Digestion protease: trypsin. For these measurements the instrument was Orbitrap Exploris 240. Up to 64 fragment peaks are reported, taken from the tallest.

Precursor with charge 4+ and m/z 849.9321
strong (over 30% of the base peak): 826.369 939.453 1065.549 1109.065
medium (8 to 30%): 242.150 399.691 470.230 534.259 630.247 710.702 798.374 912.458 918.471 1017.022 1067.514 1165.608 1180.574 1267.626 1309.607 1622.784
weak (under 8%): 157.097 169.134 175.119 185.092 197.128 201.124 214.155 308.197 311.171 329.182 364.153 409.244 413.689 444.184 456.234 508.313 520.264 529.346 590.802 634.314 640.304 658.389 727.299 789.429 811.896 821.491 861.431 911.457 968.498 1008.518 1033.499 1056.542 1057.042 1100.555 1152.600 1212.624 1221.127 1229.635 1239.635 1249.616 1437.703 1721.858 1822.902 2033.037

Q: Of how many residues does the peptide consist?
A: Residues: 30.

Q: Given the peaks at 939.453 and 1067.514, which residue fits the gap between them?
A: The spacing of 128.061 matches glutamine (Q), whose residue mass is 128.059.

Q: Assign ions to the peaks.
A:
| m/z | ion |
|---|---|
| 1065.549 | y18^2 |
| 826.369 | b8 |
| 939.453 | b9 |
| 1017.022 | y17^2 |
| 1067.514 | b10 |
| 710.702 | y18^3 |
| 630.247 | b6 |
| 242.150 | internal-IQ |
| 534.259 | b10^2 |
| 1267.626 | b12 |
| 1622.784 | y13 |
| 918.471 | y7 |
| 798.374 | a8 |
| 1165.608 | y20^2 |
| 1309.607 | y10 |
| 470.230 | b9^2 |
| 175.119 | y1 |
| 1437.703 | y11 |
| 727.299 | b7 |
| 911.457 | a9 |
| 1057.042 | y18-17^2 |
| 157.097 | internal-VG |
| 413.689 | b8^2 |
| 789.429 | y6 |
| 1033.499 | y8 |
| 590.802 | b11^2 |
| 1221.127 | y21-17^2 |
| 529.346 | y4 |
| 409.244 | internal-PPLT |
| 1721.858 | y14 |
| 308.197 | internal-PPL |
| 968.498 | y16^2 |
| 508.313 | internal-PPLTV |
| 1249.616 | b12-18 |
| 658.389 | y5 |
| 364.153 | b7^2 |
| 1229.635 | y21^2 |
| 197.128 | internal-PV |
| 1239.635 | a12 |
| 329.182 | internal-QLS |
| 811.896 | y13^2 |
| 1056.542 | y18-18^2 |
| 2033.037 | y17 |
| 311.171 | internal-QLS-18 |
| 1822.902 | y15 |
| 185.092 | internal-SP |
| 634.314 | b12^2 |
| 214.155 | internal-IQ-28 |
| 169.134 | internal-PV-28 |
| 861.431 | y14^2 |
| 1008.518 | y17-17^2 |
| 201.124 | internal-LS |
| 444.184 | internal-DDRG |

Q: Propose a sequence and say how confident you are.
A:
1) ADDRGDPVIQLSPPLTVGQKEFDEMEQIIR (prob. 99%)

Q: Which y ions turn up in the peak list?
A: y1, y4, y5, y6, y7, y8, y10, y11, y13, y14, y15, y16, y17, y18, y20 and y21.

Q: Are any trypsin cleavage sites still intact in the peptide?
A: 2, namely after R4 and K20.